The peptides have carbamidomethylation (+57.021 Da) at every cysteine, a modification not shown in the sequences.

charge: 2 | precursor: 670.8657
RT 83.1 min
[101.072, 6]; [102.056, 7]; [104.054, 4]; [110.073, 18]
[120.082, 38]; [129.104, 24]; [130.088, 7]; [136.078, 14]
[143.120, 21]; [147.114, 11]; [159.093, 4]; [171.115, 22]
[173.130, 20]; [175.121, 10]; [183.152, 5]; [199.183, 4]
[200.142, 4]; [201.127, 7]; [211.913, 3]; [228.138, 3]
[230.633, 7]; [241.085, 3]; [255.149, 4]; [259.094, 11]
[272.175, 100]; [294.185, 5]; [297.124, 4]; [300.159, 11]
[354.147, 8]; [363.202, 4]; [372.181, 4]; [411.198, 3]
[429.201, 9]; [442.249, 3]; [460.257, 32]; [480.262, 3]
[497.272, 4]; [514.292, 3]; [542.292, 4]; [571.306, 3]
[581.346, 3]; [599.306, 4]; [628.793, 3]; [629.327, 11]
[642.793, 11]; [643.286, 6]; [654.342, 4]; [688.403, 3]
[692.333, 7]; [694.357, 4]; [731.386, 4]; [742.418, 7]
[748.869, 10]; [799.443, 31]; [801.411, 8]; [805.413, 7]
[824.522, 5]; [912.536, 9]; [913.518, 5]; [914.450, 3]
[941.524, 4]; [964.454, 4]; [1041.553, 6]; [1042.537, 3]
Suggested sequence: GLEELGIELDPR
Certainty: high
Modifications: none
Molecular formula: C58H97N15O21
Theoretical neutral mass: 1339.6983 Da
Cleavages seen: 8 of 11
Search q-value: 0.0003
Measured neutral mass: 1339.717 Da
Order not fixed by the main ion series: G1-L2, E8-D10
Identified fragments: 102.056 = Imm-E; 143.120 = a_2; 171.115 = b_2; 175.121 = y_1; 255.149 = y_2-NH3; 272.175 = y_2; 300.159 = b_3; 363.202 = y_6-NH3²⁺; 372.181 = int LEE; 411.198 = b_4-H2O; 429.201 = b_4; 514.292 = a_5; 542.292 = b_5; 599.306 = b_6; 629.327 = y_5; 742.418 = y_6; 799.443 = y_7; 912.536 = y_8; 1041.553 = y_9

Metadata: The sample comes from Homo sapiens. The sample: strain: HK-2; material: cells. The proteins underwent trypsin digestion. The peptide ions were fragmented by HCD; the mass spectrometer was Q Exactive.